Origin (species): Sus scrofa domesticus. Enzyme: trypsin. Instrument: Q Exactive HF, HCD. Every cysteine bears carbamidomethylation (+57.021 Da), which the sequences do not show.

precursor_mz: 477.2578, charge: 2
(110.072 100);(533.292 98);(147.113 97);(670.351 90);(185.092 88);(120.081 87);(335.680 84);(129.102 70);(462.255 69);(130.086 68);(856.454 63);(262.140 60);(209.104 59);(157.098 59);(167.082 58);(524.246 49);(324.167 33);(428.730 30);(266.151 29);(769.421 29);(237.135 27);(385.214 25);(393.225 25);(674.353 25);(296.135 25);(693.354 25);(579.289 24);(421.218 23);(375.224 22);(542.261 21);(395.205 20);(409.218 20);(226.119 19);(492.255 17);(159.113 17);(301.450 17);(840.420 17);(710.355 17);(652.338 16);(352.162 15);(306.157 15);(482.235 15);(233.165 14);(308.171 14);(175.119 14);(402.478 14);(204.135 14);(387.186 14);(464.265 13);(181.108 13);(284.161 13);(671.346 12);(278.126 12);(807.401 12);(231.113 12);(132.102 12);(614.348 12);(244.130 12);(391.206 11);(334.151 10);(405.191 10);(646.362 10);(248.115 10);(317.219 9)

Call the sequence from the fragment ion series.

Precursor m/z = 477.2578, charge = 2+, neutral mass = 952.501 Da.

y series read C-terminus first; origin at water plus a proton (19.018):
y1 147.113: +128.095 = K
y2 262.140: +115.027 = D
y3 375.224: +113.084 = L/I
y4 462.255: +87.031 = S
y5 533.292: +71.037 = A
y6 670.351: +137.059 = H
y7 769.421: +99.070 = V
y8 856.454: +87.033 = S
End of the y ladder to MH+: 97.05 = P

b-ion ladder, read starting at the N-terminus, from a single proton (1.007):
b2 185.092: +184.085 = a gap that may be P + S (this step gives no order)
b3 284.161: +99.069 = V
b4 421.218: +137.057 = H
b5 492.255: +71.037 = A
b6 579.289: +87.034 = S
b8 807.401: +228.112 = a gap that may be D + L/I, or E + V, or M + P (this step gives no order)
(MH+ - H2O) less the final b ion: 128.10 = K

Matched peptide: PSVHASLDK. Calculated mass: 952.498 Da. Caveat: nothing in these steps tells L from I.

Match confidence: confident
Interpreted peaks: 110.072 [imm H], 129.102 [y1-H2O], 130.086 [y1-NH3], 147.113 [y1], 157.098 [a2], 167.082 [b2-H2O], 181.108 [HA-CO internal], 185.092 [b2], 209.104 [HA internal], 237.135 [VH internal], 244.130 [y2-H2O], 262.140 [y2], 266.151 [b3-H2O], 278.126 [HAS-H2O internal], 284.161 [b3], 296.135 [HAS internal], 306.157 [SVH-H2O internal], 308.171 [VHA internal], 324.167 [SVH internal], 335.680 [y6++], 375.224 [y3], 385.214 [y7++], 387.186 [ASLD internal], 393.225 [a4], 395.205 [SVHA internal], 409.218 [HASL internal], 421.218 [b4], 428.730 [y8++], 462.255 [y4], 464.265 [a5], 492.255 [b5], 533.292 [y5], 579.289 [b6], 652.338 [y6-H2O], 670.351 [y6], 769.421 [y7], 807.401 [b8], 856.454 [y8]